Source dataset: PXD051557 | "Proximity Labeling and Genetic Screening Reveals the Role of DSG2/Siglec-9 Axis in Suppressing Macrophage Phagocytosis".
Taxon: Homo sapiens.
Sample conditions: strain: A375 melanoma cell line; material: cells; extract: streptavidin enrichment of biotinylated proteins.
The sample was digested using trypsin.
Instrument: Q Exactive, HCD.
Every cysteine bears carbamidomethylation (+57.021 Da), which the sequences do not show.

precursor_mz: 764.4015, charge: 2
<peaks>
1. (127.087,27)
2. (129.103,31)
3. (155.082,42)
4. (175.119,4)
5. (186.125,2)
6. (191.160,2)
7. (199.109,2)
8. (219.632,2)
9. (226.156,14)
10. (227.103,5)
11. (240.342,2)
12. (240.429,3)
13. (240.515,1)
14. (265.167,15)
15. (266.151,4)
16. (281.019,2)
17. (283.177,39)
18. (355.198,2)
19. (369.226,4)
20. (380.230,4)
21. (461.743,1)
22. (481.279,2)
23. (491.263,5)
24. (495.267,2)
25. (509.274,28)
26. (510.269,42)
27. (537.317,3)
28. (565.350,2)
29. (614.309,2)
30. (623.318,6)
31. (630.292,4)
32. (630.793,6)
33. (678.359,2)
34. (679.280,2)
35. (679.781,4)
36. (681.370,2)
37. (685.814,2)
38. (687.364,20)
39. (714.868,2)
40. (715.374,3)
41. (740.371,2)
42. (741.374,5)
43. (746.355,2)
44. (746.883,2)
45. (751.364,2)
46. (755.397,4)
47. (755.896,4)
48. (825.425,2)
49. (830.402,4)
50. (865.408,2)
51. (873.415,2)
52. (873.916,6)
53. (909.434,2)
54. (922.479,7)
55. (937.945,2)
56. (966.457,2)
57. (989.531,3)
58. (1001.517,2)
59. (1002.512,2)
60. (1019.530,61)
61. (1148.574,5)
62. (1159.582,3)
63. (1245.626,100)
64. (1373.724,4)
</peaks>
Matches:
1. GPKPEPPGSGSPAPPR (0.99)
PTMs: none
Chemical formula: C67H106N20O21
Calculated mass: 1526.7841 Da
Share of listed intensity explained: 82%
Bonds covered: 10 of 15
From protein: G patch domain-containing protein 8 (GPATCH8, Q9UKJ3)
Protein's organism: Homo sapiens
Measured neutral mass: 1526.788 Da
Labelled peaks: 175.12: y1, 369.23: y3, 537.32: y5, 681.37: y7, 825.43: y9, 922.48: y10, 461.74: y10^2+, 1019.53: y11, 510.27: y11^2+, 1148.57: y12, 1245.63: y13, 623.32: y13^2+, 1373.72: y14, 687.36: y14^2+, 155.08: b2, 283.18: b3, 380.23: b4, 509.27: b5, 1159.58: b13, 1001.52: y11-H2O, 1002.51: y11-NH3, 614.31: y13-H2O^2+, 678.36: y14-H2O^2+, 265.17: b3-H2O, 266.15: b3-NH3, 491.26: b5-H2O, 830.40: b9-NH3, 127.09: a2, 481.28: a5, 755.40: precursor-H2O^2+, 755.90: precursor-NH3^2+, 199.11: int PE-CO, 226.16: int PK, 227.10: int PE, 355.20: int KPE